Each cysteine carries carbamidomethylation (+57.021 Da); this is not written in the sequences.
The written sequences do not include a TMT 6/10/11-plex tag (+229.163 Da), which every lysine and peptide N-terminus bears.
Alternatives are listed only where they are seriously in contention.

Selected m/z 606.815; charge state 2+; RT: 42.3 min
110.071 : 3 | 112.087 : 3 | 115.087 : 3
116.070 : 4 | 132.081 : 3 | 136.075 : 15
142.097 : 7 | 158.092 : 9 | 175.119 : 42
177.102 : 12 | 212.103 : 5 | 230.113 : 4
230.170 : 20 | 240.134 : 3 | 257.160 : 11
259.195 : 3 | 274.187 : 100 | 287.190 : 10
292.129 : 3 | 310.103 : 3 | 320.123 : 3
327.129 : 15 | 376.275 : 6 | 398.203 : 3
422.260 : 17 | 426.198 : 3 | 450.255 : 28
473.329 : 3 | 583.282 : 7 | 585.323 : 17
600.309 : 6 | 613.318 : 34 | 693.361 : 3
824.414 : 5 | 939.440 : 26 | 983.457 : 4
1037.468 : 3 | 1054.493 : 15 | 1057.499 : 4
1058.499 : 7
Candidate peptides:
1. GYYPNDVR	0.99
Mods: only the fixed ones
Share of listed intensity explained: 79%
Bond coverage: 6 of 7
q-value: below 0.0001
Species: Drosophila melanogaster
Observed mass: 1211.615 Da
Stretches of unproven order: P4-N5
Fragment ions: imm R-NH3 = 112.087, imm Y = 136.075, y1-NH3 = 158.092, y1 = 175.119, internal PN = 212.103, whole tag = 230.170, y2-NH3 = 257.160, a1 = 259.195, y2 = 274.187, b1 = 287.190, internal PND = 327.129, a2 = 422.260, internal PNDV = 426.198, b2 = 450.255, y5-NH3 = 583.282, a3 = 585.323, y5 = 600.309, b3 = 613.318, b5 = 824.414, b6 = 939.440

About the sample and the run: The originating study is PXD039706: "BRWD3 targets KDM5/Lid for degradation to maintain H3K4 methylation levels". The sample was taken from Drosophila melanogaster. Experimental condition: material: embryos; time: 18-24 h after egg laying; extract: anti-HA immunoprecipitation; mixed conditions: BRWD3-HA IP and Oregon-R control IP, 3 replicates each. The protease used was trypsin. Fragmentation was carried out by HCD, with Orbitrap Fusion as the instrument.